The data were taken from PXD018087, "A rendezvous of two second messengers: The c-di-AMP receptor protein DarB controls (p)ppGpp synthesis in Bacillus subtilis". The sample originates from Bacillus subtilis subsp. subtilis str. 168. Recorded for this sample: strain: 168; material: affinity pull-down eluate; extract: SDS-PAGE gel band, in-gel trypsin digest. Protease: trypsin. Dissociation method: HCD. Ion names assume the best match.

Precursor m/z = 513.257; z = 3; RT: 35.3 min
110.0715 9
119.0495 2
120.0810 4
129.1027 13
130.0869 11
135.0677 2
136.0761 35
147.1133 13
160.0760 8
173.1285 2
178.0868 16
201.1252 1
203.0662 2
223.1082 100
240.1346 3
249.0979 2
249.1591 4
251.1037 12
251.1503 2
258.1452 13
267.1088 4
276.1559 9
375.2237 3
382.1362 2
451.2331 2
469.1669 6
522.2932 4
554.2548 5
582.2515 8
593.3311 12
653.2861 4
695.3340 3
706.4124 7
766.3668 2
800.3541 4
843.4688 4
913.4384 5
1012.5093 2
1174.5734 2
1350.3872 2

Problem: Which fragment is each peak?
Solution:
  147.1133 y(1)
  276.1559 y(2)
  375.2237 y(3)
  522.2932 y(4)
  593.3311 y(5)
  706.4124 y(6)
  843.4688 y(7)
  1174.5734 y(10)
  251.1037 b(2)
  129.1027 y(1)-H2O
  130.0869 y(1)-NH3
  258.1452 y(2)-H2O
  223.1082 a(2)
  173.1285 internal-LS-CO
  201.1252 internal-LS
  203.0662 internal-SD
  249.0979 internal-EH-H2O
  251.1503 internal-HI
  267.1088 internal-EH
  382.1362 internal-DEH
  451.2331 internal-EHIA
  469.1669 internal-SDEH
  110.0715 imm(H)
  120.0810 imm(F)
  136.0761 imm(Y)

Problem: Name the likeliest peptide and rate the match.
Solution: SYLSDEHIAFVEK
Confidence: 0.99

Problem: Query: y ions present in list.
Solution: y1, y2, y3, y4, y5, y6, y7 and y10.

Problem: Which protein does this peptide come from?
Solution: GTP pyrophosphokinase (relA, O54408), residues 18 to 30.

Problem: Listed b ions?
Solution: b2.

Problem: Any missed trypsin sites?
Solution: No missed sites.